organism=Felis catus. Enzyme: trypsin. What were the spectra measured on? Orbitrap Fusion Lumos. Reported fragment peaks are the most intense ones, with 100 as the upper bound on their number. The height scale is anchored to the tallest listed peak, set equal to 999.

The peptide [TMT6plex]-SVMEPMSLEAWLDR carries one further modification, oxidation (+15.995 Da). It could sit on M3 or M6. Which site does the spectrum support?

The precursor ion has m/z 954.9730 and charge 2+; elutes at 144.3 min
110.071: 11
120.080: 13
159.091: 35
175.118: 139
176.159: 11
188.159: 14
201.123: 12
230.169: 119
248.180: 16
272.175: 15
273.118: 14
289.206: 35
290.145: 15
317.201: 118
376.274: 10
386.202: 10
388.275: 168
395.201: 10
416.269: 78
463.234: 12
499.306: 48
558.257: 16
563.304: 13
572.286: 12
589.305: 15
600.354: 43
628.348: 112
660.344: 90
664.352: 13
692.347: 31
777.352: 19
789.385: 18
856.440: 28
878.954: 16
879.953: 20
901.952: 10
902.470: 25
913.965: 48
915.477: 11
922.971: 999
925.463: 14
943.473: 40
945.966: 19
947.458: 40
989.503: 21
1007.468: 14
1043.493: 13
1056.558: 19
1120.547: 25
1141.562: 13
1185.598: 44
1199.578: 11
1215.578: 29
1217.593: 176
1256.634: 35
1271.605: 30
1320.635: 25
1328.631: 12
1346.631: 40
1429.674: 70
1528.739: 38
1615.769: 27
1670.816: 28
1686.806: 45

Modification site M3, peptide [TMT6plex]-SVM[Oxidation]EPMSLEAWLDR. M3 fits b4 at 692.347, y10 at 1217.593 and y11 at 1346.631; the alternative, M6, fails to.

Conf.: confident, 99%
Marked peaks: immonium W at 159.091, y1 at 175.118, whole tag at 230.169, y2-17 at 273.118, a1 at 289.206, y2 at 290.145, b1 at 317.201, y3-17 at 386.202, a2 at 388.275, b2 at 416.269, b3-64 at 499.306, internal PMSLE at 558.257, b3 at 563.304, y4-17 at 572.286, y4 at 589.305, b4-64 at 628.348, y5 at 660.344, a4 at 664.352, b4 at 692.347, y6 at 789.385, b6-64 at 856.440, y7 at 902.470, prec-64^2 at 922.971, b7-64 at 943.473, prec-18^2 at 945.966, y8 at 989.503, b7 at 1007.468, b8-64 at 1056.558, b8 at 1120.547, b9-64 at 1185.598, y10-18 at 1199.578, y10 at 1217.593, b10-64 at 1256.634, b10 at 1320.635, y11-18 at 1328.631, y11 at 1346.631, y12-64 at 1429.674, y13-64 at 1528.739, b13-64 at 1670.816